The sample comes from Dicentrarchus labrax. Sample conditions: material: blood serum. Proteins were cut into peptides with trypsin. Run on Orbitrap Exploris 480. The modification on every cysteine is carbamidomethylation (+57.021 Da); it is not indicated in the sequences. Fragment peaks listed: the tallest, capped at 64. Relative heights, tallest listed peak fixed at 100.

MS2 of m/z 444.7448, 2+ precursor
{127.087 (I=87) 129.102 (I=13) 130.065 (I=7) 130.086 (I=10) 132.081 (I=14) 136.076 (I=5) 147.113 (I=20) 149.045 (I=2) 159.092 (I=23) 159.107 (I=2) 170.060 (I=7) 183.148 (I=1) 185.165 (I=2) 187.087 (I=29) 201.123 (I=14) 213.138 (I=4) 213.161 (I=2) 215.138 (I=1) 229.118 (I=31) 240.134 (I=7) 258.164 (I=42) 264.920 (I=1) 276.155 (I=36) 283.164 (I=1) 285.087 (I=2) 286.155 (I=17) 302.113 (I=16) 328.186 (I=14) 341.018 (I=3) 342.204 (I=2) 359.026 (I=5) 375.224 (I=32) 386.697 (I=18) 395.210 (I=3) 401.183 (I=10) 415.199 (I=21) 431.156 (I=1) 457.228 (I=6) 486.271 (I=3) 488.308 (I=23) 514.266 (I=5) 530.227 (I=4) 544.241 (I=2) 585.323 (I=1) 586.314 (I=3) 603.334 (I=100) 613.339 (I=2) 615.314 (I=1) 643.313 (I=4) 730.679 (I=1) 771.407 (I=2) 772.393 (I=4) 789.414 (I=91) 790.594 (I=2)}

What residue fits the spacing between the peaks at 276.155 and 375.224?
The observed gap, 99.069, agrees with the residue mass of valine (V), 99.068.

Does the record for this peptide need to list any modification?
The answer is no.

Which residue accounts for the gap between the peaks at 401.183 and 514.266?
The gap is 113.083, which matches leucine or isoleucine (L/I), residue mass 113.084.

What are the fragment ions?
{"147.113": "y1 +K", "276.155": "y2 +E", "375.224": "y3 +V", "488.308": "y4 +I", "603.334": "y5 +D", "789.414": "y6 +W", "395.210": "y6++", "286.155": "b2 +VW", "401.183": "b3 +D", "514.266": "b4 +I", "613.339": "b5 +V", "129.102": "y1-H2O", "130.086": "y1-NH3", "585.323": "y5-H2O", "771.407": "y6-H2O", "772.393": "y6-NH3", "386.697": "y6-NH3++", "486.271": "a4", "185.165": "int(IV-CO)", "201.123": "int(DI-CO)", "213.161": "int(IV)", "229.118": "int(DI)", "302.113": "int(WD)", "328.186": "int(DIV)", "342.204": "int(IVE)", "415.199": "int(WDI)", "457.228": "int(DIVE)", "159.092": "imm. W"}

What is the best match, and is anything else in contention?
#1 VWDIVEK (confidence 99%)

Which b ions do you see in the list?
b2, b3, b4 and b5.

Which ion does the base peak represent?
mz=603.334; ion=y5; description=the last 5 residues (DIVEK), charge 1+

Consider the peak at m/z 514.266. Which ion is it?
The annotation at m/z 514.266 is b4, which stands for the first 4 residues (VWDI), charge 1+.

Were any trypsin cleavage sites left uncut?
The peptide contains none.